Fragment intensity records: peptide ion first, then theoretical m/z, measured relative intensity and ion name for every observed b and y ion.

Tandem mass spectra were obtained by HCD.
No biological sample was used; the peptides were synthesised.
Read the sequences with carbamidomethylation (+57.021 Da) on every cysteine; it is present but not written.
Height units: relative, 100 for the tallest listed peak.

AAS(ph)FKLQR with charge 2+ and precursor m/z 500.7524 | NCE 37
m/z=143.0815, I=8 <b2> | m/z=175.1190, I=27 <y1> | m/z=272.6819, I=8 <y4++> | m/z=303.1775, I=22 <y2> | m/z=310.0799, I=2 <b3> | m/z=346.2161, I=8 <y5++> | m/z=416.2616, I=100 <y3> | m/z=544.3566, I=47 <y4>
m/z=691.4250, I=47 <y5>

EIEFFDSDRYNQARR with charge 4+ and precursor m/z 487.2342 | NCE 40
m/z=175.1190, I=100 <y1> | m/z=201.6322, I=2 <y3++> | m/z=243.1339, I=21 <b2> | m/z=265.6615, I=4 <y4++> | m/z=321.8459, I=27 <y7+++> | m/z=322.6830, I=3 <y5++> | m/z=360.1882, I=3 <y8+++> | m/z=389.1989, I=76 <y9+++>
m/z=402.2572, I=3 <y3> | m/z=404.2146, I=18 <y6++> | m/z=427.5412, I=33 <y10+++> | m/z=476.5640, I=62 <y11+++> | m/z=482.2652, I=19 <y7++> | m/z=525.5868, I=30 <y12+++> | m/z=530.3157, I=2 <y4> | m/z=568.6010, I=7 <y13+++>
m/z=583.2947, I=11 <y9++> | m/z=640.8082, I=19 <y10++> | m/z=644.3587, I=2 <y5> | m/z=714.3423, I=14 <y11++> | m/z=787.8766, I=4 <y12++> | m/z=807.4220, I=2 <y6>

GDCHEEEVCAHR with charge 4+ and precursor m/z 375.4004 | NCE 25
m/z=156.5926, I=6 <y2++> | m/z=173.0557, I=22 <b2> | m/z=175.1190, I=21 <y1> | m/z=192.1111, I=6 <y3++> | m/z=272.1265, I=35 <y4++> | m/z=312.1779, I=30 <y2> | m/z=321.6606, I=23 <y5++> | m/z=383.2150, I=64 <y3>
m/z=386.1819, I=8 <y6++> | m/z=389.5051, I=13 <y9+++> | m/z=429.1401, I=2 <b7++> | m/z=442.8486, I=72 <y10+++> | m/z=450.7032, I=3 <y7++> | m/z=481.1909, I=27 <y11+++> | m/z=515.2245, I=5 <y8++> | m/z=543.2456, I=100 <y4>
m/z=583.7540, I=13 <y9++> | m/z=642.3140, I=10 <y5> | m/z=771.3566, I=2 <y6> | m/z=857.2730, I=3 <b7>

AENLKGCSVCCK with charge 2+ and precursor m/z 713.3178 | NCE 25
m/z=315.1299, I=40 <b3> | m/z=428.2140, I=40 <b4> | m/z=613.2780, I=60 <y10++> | m/z=870.3267, I=100 <y7> | m/z=998.4216, I=40 <y8>

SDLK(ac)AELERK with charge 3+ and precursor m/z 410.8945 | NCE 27
m/z=147.1128, I=3 <y1> | m/z=152.1106, I=3 <y2++> | m/z=203.0663, I=25 <b2> | m/z=273.1739, I=8 <y4++> | m/z=303.2139, I=9 <y2> | m/z=316.1503, I=2 <b3> | m/z=337.6952, I=3 <y5++> | m/z=373.2138, I=23 <y6++>
m/z=432.2565, I=13 <y3> | m/z=458.2665, I=82 <y7++> | m/z=486.2558, I=3 <b4> | m/z=514.8086, I=100 <y8++> | m/z=545.3406, I=21 <y4> | m/z=557.2930, I=2 <b5> | m/z=572.3220, I=44 <y9++> | m/z=674.3832, I=21 <y5>
m/z=686.3356, I=1 <b6> | m/z=745.4203, I=53 <y6> | m/z=915.5258, I=7 <y7>